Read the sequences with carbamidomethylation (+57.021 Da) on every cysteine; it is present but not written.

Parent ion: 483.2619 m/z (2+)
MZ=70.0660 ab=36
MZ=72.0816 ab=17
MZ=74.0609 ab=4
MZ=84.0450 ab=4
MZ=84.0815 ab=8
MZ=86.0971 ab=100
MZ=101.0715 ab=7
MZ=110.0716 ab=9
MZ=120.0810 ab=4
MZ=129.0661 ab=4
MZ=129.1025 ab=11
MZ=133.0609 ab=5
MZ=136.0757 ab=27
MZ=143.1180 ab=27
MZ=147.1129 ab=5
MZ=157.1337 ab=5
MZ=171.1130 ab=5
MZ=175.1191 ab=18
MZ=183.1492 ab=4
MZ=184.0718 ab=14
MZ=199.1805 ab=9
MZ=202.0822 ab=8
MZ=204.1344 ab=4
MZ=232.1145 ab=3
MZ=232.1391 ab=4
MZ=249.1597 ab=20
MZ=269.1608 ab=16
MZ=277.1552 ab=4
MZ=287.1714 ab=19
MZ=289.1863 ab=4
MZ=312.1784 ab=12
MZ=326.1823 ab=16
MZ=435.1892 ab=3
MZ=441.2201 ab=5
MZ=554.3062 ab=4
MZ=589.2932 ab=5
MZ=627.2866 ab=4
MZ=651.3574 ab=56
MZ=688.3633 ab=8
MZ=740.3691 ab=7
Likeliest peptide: GSGIPLEHR (confidence 99%)
PTMs: none
From protein: Pseudouridine-5'-phosphate glycosidase (psuG, Q1D739)
Position in protein: 192-200
Observed mass: 964.509 Da
Marked peaks: 86.10 -> imm(L/I), 651.36 -> y5, 70.07 -> imm(P), 143.12 -> int GI-CO, 175.12 -> y1, 326.18 -> y5++, 184.07 -> b3-H2O, 312.18 -> y2, 110.07 -> imm(H), 202.08 -> b3, 171.11 -> int GI, 441.22 -> y3, 554.31 -> y4, 84.05 -> imm(E-H2O)

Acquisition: Species of origin: Myxococcus xanthus DK 1622. Experimental condition: strain: DK1622 derivative. The proteins underwent trypsin digestion. The instrument was Q Exactive.